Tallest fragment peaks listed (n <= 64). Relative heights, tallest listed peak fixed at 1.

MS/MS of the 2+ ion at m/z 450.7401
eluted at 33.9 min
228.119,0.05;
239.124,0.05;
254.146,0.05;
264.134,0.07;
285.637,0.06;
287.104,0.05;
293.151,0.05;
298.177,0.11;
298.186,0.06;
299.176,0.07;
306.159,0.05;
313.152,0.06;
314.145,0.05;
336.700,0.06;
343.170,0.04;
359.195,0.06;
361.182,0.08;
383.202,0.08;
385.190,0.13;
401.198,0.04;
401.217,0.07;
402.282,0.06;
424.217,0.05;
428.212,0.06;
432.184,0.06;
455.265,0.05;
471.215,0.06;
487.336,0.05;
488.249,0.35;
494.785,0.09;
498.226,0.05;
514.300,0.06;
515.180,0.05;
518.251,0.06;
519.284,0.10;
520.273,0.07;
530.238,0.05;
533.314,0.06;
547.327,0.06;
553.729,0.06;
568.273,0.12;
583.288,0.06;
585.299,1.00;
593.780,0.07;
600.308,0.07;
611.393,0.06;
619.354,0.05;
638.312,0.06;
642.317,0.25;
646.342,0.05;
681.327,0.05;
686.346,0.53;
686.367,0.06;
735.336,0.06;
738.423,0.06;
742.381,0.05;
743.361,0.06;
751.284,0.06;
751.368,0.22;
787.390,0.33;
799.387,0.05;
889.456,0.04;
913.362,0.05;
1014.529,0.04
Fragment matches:
401.217	y3
488.249	y4
585.299	y5
293.151	y5 2+
686.346	y6
787.390	y7
383.202	y3-H2O
471.215	y4-NH3
568.273	y5-NH3
385.190	y7-H2O 2+
298.177	b3-H2O
Suggested sequence: LTTPSPER, 99%
PTMs: none
Chemical formula: C38H65N11O14
Mass error: -6.2 ppm
Bonds covered: 5 of 7
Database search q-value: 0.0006
Protein match: Assembly factor cbp4 (cbp4, Q9USV6)
Position in protein: 24-31
Protein's organism: Schizosaccharomyces pombe
Stretches of unproven order: P6-R8

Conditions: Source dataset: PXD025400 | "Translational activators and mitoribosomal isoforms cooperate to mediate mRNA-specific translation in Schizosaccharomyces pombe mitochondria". The sample under study is from Schizosaccharomyces pombe 927. Recorded for this sample: material: mitochondria; extract: anti-cMyc immunoprecipitate. The proteins were cleaved with trypsin. Instrument used: timsTOF Pro.